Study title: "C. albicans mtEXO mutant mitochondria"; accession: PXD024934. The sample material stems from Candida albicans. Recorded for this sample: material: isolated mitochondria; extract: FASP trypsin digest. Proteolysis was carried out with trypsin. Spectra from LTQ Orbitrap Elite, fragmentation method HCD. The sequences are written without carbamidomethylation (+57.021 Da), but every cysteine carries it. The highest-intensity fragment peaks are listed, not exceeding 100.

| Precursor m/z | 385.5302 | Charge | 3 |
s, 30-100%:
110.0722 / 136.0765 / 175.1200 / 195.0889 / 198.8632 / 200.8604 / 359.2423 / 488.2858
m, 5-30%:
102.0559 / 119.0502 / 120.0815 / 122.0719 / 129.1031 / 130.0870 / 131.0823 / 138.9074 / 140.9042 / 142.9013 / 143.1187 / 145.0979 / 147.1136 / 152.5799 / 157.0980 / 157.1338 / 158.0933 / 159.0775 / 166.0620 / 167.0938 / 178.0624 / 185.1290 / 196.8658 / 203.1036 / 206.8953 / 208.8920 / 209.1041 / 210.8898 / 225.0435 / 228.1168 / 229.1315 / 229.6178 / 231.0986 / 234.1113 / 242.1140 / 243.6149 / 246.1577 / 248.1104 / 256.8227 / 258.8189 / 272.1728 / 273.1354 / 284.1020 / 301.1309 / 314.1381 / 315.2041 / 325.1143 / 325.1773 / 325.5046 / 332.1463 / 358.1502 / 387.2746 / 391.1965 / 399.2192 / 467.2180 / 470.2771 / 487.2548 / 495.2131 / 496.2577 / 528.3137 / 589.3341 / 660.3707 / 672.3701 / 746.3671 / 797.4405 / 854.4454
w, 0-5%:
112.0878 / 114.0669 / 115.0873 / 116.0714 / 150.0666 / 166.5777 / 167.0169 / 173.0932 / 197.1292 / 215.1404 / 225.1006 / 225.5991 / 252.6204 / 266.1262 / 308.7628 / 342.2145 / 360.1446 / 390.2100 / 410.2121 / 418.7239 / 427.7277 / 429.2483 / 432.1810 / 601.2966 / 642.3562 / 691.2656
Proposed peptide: YHGHATEIAR
Est. probability: 99%
Modifications: none | Elemental formula: C50H75N17O15 | Theoretical neutral mass: 1153.5629 Da | Precursor mass error: +5.1 ppm | Explained intensity: 54% | Cleavages seen: 9 of 9 | Source protein: Sphinganine kinase (LCB4, Q5A3L3) | Order not fixed by the main ion series: none
Assignments: 136.0765 imm(Y), 110.0722 imm(H), 175.1200 y1, 195.0889 int(HG), 359.2423 y3, 488.2858 y4, 589.3341 y5, 660.3707 y6, 246.1577 y2, 167.0938 int(HG-CO), 301.1309 b2, 229.1315 y2-NH3, 158.0933 y1-NH3, 248.1104 b4++, 495.2131 b4, 332.1463 int(HGH), 470.2771 y4-H2O, 854.4454 y8, 487.2548 y9-H2O++, 273.1354 a2, 102.0559 imm(E), 399.2192 y7++, 467.2180 a4, 358.1502 b3, 145.0979 int(AT-CO), 209.1041 int(HA), 496.2577 y9++, 203.1036 int(TE-CO), 157.1338 int(IA-CO), 231.0986 int(TE), 185.1290 int(IA), 642.3562 y6-H2O, 266.1262 int(GHA), 112.0878 imm(R-NH3), 427.7277 y8++, 173.0932 int(AT), 390.2100 y7-H2O++, 342.2145 y3-NH3, 418.7239 y8-H2O++